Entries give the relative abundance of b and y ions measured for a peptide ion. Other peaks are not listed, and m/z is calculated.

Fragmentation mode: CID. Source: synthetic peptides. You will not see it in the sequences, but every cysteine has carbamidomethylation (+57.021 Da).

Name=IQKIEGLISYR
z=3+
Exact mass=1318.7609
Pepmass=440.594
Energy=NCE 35
mz | Abundance % | annotation
425.2143 | 100 | y3+
539.8164 | 67 | y9++
603.8457 | 59 | y10++
538.2984 | 56 | y4+
782.4771 | 32 | b7+
269.6528 | 22 | y4++
391.7422 | 21 | b7++
242.1499 | 20 | b2+
338.1823 | 15 | y2+
354.7056 | 7 | y6++
612.3715 | 7 | b5+
651.3824 | 7 | y5+
669.3930 | 7 | b6+
326.1949 | 6 | y5++
708.4039 | 6 | y6+
370.2449 | 5 | b3+
306.6894 | 4 | b5++
491.8002 | 4 | b9++
483.3289 | 3 | b4+
175.1190 | 2 | y1+
419.2269 | 2 | y7++
448.2842 | 2 | b8++
185.6261 | 1 | b3++
213.1108 | 1 | y3++
335.2001 | 1 | b6++
573.3319 | 1 | b10++

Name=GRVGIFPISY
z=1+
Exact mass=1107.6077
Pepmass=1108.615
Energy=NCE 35
mz | Abundance % | annotation
927.5411 | 100 | b9+
479.2500 | 64 | y4+
630.3722 | 63 | b6+
626.3184 | 59 | y5+
840.5090 | 34 | b8+
483.3038 | 21 | b5+
796.4240 | 12 | y7+
1051.5935 | 11 | y9+
895.4924 | 10 | y8+
370.2197 | 8 | b4+
727.4250 | 7 | b7+
313.1983 | 2 | b3+
382.1973 | 2 | y3+
739.4025 | 2 | y6+

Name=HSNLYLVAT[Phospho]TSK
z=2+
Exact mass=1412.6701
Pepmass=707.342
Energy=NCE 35
mz | Abundance % | annotation
827.4410 | 100 | b7+
615.2885 | 77 | b5+
1189.5864 | 70 | y10+
686.3121 | 67 | y6+
587.2437 | 59 | y5+
452.2252 | 56 | b4+
898.4781 | 56 | b8+
799.3961 | 55 | y7+
728.3726 | 52 | b6+
962.4594 | 50 | y8+
335.1925 | 48 | y3+
225.0982 | 42 | b2+
1276.6184 | 39 | y11+
1075.5435 | 20 | y9+
339.1411 | 18 | b3+
634.2896 | 16 | b11++
516.2065 | 15 | y4+
234.1448 | 11 | y2+
481.7334 | 11 | y8++
400.2017 | 9 | y7++
638.8129 | 9 | y11++
1267.5719 | 7 | b11+
343.6597 | 5 | y6++
414.2242 | 5 | b7++
595.2969 | 5 | y10++
364.6899 | 4 | b6++
540.2497 | 4 | b9++
1180.5398 | 4 | b10+
590.7736 | 3 | b10++
449.7427 | 1 | b8++
538.2754 | 1 | y9++
1079.4922 | 1 | b9+

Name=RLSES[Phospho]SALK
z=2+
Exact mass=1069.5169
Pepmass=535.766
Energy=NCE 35
mz | Abundance % | annotation
924.4186 | 100 | b8+
270.1924 | 67 | b2+
486.2671 | 59 | b4+
801.3390 | 39 | y7+
260.1969 | 31 | y2+
418.2660 | 27 | y4+
811.3346 | 25 | b7+
331.2340 | 23 | y3+
714.3069 | 15 | y6+
462.7130 | 11 | b8++
653.2654 | 11 | b5+
357.2245 | 9 | b3+
457.7152 | 8 | y8++
914.4230 | 8 | y8+
401.1731 | 4 | y7++
740.2975 | 4 | b6+
327.1364 | 2 | b5++
406.1709 | 2 | b7++

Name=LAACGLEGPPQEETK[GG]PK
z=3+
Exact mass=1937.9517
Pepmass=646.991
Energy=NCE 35
mz | Abundance % | annotation
877.9225 | 100 | y15++
612.8146 | 35 | y10++
762.3887 | 31 | y13++
586.3018 | 29 | b6+
584.3038 | 22 | y9++
842.4040 | 12 | y14++
716.3937 | 10 | y5+
587.3511 | 9 | y4+
715.3444 | 9 | b7+
677.3359 | 8 | y11++
772.3658 | 8 | b8+
845.4363 | 7 | y6+
913.4411 | 7 | y16++
733.8779 | 6 | y12++
244.1656 | 5 | y2+
486.3035 | 4 | y3+
535.7775 | 4 | y8++
869.4186 | 4 | b9+
1070.5476 | 4 | y8+
416.1962 | 3 | b4+
473.2177 | 3 | b5+
256.1656 | 2 | b3+
848.4040 | 2 | b15++
1224.6219 | 2 | y10+
185.1284 | 1 | b2+
487.2511 | 1 | y7++
973.4949 | 1 | y7+
1094.5299 | 1 | b11+
1167.6005 | 1 | y9+

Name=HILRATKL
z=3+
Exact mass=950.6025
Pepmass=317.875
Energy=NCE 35
mz | Abundance % | annotation
410.7612 | 100 | b7++
351.2371 | 66 | y6++
407.7791 | 64 | y7++
251.1503 | 42 | b2+
346.7137 | 27 | b6++
132.1019 | 24 | y1+
588.3828 | 19 | y5+
260.6714 | 12 | b4++
294.6950 | 5 | y5++
296.1899 | 3 | b5++
432.2816 | 3 | y4+
364.2343 | 2 | b3+